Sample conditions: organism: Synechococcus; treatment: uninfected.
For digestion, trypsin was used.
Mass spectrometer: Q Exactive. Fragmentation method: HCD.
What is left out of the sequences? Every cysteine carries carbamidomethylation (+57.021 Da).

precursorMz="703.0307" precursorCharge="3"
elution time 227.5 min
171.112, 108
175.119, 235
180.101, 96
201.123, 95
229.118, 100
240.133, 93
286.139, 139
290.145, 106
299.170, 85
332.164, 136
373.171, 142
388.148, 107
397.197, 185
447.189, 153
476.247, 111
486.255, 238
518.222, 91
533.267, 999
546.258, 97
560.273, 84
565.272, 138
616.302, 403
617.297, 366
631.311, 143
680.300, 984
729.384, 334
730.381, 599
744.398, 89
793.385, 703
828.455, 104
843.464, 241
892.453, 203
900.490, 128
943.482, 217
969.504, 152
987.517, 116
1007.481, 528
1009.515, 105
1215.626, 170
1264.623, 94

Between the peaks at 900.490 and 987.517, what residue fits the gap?
A residue mass of 87.032, that of serine (S), matches the observed gap of 87.027.

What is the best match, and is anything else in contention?
VADIM[Oxidation]AILGSIDVIM[Oxidation]GSVDR (prob. 99%)

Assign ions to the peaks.
175.119 → y1
290.145 → y2
476.247 → y4
533.267 → y5
680.300 → y6
793.385 → y7
397.197 → y7 2+
892.453 → y8
1007.481 → y9
1264.623 → y12
171.112 → b2
286.139 → b3
546.258 → b5
617.297 → b6
730.381 → b7
843.464 → b8
900.490 → b9
987.517 → b10
1215.626 → b12
616.302 → y6-CH4SO
729.384 → y7-CH4SO
828.455 → y8-CH4SO
943.482 → y9-CH4SO
969.504 → b10-H2O
201.123 → SI internal
229.118 → DI internal
332.164 → IM[Oxidation]A internal
373.171 → GSID internal
447.189 → ADIM[Oxidation] internal